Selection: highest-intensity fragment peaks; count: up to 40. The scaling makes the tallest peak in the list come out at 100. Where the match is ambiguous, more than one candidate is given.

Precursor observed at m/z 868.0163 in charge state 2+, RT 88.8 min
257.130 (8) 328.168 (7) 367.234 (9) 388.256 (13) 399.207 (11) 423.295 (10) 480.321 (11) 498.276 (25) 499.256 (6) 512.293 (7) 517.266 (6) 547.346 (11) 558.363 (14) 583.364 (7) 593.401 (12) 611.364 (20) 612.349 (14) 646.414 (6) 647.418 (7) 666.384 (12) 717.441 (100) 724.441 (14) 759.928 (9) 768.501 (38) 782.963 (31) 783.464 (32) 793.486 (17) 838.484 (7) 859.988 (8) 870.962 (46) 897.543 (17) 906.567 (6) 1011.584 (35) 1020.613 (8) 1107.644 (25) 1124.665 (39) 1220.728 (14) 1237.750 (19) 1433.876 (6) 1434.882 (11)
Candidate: VAMPVILNEPLGLLQK
Assignment confidence: 99%
Other contenders: none close
Modified residues: none | Calculated monoisotopic mass: 1734.0114 Da | Precursor mass error: +3.8 ppm | Bond coverage: 10 of 15 | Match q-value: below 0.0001 | Precursor neutral mass: 1734.018 Da | Stretches of unproven order: V1-A2, P10-L11, G12-L13, L14-K16
Fragment annotation:
257.130 (8) [?] 328.168 (7) [internal-MPV] 367.234 (9) [?] 388.256 (13) [y3] 399.207 (11) [b4] 423.295 (10) [internal-PVIL] 480.321 (11) [?] 498.276 (25) [b5] 499.256 (6) [?] 512.293 (7) [?] 517.266 (6) [?] 547.346 (11) [?] 558.363 (14) [y5] 583.364 (7) [a6] 593.401 (12) [?] 611.364 (20) [b6] 612.349 (14) [?] 646.414 (6) [?] 647.418 (7) [?] 666.384 (12) [internal-PVILNE] 717.441 (100) [y13²⁺] 724.441 (14) [b7] 759.928 (9) [?] 768.501 (38) [y7] 782.963 (31) [y14²⁺] 783.464 (32) [y14²⁺ iso1] 793.486 (17) [?] 838.484 (7) [b8] 859.988 (8) [?] 870.962 (46) [?] 897.543 (17) [y8] 906.567 (6) [?] 1011.584 (35) [y9] 1020.613 (8) [?] 1107.644 (25) [y10-NH3] 1124.665 (39) [y10] 1220.728 (14) [y11-NH3] 1237.750 (19) [y11] 1433.876 (6) [y13] 1434.882 (11) [?]

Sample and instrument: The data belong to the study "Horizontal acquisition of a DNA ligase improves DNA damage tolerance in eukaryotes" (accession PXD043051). Sampled organism(s): Adineta vaga. The protease used was trypsin. The instrument used was timsTOF Pro.